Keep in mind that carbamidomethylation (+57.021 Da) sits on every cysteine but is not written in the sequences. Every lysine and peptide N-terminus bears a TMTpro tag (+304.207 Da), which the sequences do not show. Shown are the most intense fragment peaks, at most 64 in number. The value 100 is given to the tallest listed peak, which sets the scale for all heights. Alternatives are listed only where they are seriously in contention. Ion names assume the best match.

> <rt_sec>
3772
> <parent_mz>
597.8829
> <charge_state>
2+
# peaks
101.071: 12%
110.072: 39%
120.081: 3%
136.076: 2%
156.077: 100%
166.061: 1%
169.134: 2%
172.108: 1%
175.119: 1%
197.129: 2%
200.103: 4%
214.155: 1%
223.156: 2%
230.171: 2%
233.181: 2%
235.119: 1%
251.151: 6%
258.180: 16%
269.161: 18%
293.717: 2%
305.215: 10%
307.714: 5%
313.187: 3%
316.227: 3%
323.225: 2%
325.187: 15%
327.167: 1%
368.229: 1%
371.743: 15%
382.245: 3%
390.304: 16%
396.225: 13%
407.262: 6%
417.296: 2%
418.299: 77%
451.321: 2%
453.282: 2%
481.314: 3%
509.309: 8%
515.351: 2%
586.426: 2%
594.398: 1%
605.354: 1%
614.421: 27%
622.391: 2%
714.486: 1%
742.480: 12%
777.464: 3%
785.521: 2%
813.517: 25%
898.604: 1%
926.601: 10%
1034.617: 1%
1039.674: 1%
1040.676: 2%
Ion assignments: 156.077 y1; 418.299 b1; 110.072 immonium H; 614.421 b3; 813.517 b5; 269.161 y2; 390.304 a1; 325.187 internal PVQ; 396.225 internal PVQA; 101.071 immonium Q; 742.480 b4; 305.215 cleaved tag; 926.601 b6; 509.309 internal PVQAL; 251.151 y2-H2O; 200.103 internal QA; 777.464 y7; 313.187 internal QAL; 382.245 y3; 586.426 a3; 453.282 y4; 169.134 internal PV-CO; 622.391 internal PVQALL; 785.521 a5; 197.129 internal PV; 515.351 b2; 898.604 a6; 714.486 a4; 172.108 internal QA-CO
Sequences that fit:
  IPVQALLH - 0.99
Chemical formula: C50[13C]7H96N12[15N]2O13; Backbone bonds with an ion: 7 of 7; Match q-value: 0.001; Protein: Guanine nucleotide-binding protein-like 1 (GNL1, P36915); Species: Homo sapiens; Neutral mass: 1193.751 Da

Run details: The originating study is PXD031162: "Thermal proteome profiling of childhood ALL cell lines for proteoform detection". Species of origin: Homo sapiens. Recorded for this sample: material: cells; health: childhood B cell precursor acute lymphoblastic leukemia; extract: soluble protein after heat treatment; fraction: 55. Proteins were cut into peptides with trypsin. The measurements used Q Exactive HF as the mass spectrometer and HCD for fragmentation.